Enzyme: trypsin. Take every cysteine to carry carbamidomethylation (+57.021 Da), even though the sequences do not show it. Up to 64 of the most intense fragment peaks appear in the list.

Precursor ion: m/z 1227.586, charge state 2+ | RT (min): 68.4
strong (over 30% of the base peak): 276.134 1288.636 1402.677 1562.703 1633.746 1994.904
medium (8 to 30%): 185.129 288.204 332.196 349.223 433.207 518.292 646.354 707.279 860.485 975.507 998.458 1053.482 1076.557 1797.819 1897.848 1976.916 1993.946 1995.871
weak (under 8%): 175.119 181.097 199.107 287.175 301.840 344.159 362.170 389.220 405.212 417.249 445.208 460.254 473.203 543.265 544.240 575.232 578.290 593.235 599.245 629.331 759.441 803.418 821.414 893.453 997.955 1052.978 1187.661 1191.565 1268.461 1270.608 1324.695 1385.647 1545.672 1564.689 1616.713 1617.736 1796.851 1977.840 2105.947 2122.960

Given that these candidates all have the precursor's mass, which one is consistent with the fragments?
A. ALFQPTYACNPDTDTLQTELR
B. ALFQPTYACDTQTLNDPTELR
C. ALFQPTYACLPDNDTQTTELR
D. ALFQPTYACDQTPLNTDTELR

ALFQPTYACNPDTDTLQTELR, listed as A.

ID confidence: 99%
Peak labels:
* 175.119 = y1
* 181.097 = internal PT-H2O
* 185.129 = b2
* 199.107 = internal PT
* 276.134 = internal FQ
* 288.204 = y2
* 332.196 = b3
* 344.159 = internal PTY-H2O
* 362.170 = internal PTY
* 389.220 = internal LFQ
* 417.249 = y3
* 433.207 = internal PTYA
* 460.254 = b4
* 518.292 = y4
* 593.235 = internal PTYAC
* 629.331 = y5-NH3
* 646.354 = y5
* 707.279 = internal PTYACN
* 759.441 = y6
* 803.418 = b7-H2O
* 821.414 = b7
* 860.485 = y7
* 975.507 = y8
* 997.955 = y17 2+
* 1052.978 = y18-H2O 2+
* 1053.482 = y18-NH3 2+
* 1076.557 = y9
* 1191.565 = y10
* 1270.608 = y11-H2O
* 1288.636 = y11
* 1385.647 = y12-NH3
* 1402.677 = y12
* 1545.672 = y13-NH3
* 1562.703 = y13
* 1616.713 = y14-NH3
* 1633.746 = y14
* 1897.848 = y16
* 1976.916 = y17-H2O
* 1994.904 = y17
* 2105.947 = y18-NH3
* 2122.960 = y18